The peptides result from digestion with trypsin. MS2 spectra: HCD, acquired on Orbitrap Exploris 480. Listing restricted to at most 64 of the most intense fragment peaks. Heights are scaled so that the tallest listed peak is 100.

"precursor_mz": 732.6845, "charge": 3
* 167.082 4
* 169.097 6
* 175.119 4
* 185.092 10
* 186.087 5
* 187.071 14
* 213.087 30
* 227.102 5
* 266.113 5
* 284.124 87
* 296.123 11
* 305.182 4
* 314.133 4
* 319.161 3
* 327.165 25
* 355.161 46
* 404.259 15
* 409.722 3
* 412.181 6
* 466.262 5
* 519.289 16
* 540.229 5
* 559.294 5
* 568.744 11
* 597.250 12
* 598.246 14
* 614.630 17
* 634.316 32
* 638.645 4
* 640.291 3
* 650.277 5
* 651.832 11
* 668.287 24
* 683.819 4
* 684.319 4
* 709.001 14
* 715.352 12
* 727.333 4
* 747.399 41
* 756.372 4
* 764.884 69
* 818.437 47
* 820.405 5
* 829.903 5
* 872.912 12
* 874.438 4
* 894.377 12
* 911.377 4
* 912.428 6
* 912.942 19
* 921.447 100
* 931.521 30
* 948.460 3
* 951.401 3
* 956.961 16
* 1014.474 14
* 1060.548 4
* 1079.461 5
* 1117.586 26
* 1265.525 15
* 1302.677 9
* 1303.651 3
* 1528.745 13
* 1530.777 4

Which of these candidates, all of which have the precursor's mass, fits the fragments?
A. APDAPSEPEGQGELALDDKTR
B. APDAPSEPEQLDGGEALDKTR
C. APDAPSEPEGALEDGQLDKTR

The answer is APDAPSEPEGQGELALDDKTR, option A.

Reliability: 98%
Ion assignments:
175.119  y1
404.259  y3
519.289  y4
634.316  y5
747.399  y6
818.437  y7
409.722  y7++
931.521  y8
466.262  y8++
1060.548  y9
1117.586  y10
559.294  y10++
1302.677  y12
651.832  y12++
1528.745  y14
764.884  y14++
872.912  y16++
921.447  y17++
956.961  y18++
1014.474  y19++
709.001  y20+++
169.097  b2
284.124  b3
355.161  b4
668.287  b7
894.377  b9
951.401  b10
1079.461  b11
1265.525  b13
756.372  y14-NH3++
820.405  y15-H2O++
912.428  y17-H2O++
912.942  y17-NH3++
948.460  y18-NH3++
266.113  b3-H2O
650.277  b7-H2O
327.165  a4
640.291  a7
167.082  PS-H2O internal
185.092  PS internal
186.087  GQ internal
187.071  DA internal
213.087  PD internal
227.102  EP internal
296.123  PSE-H2O internal
314.133  PSE internal
412.181  PEGQ internal
540.229  PSEPE internal
597.250  PDAPSE internal
598.246  PEGQGE internal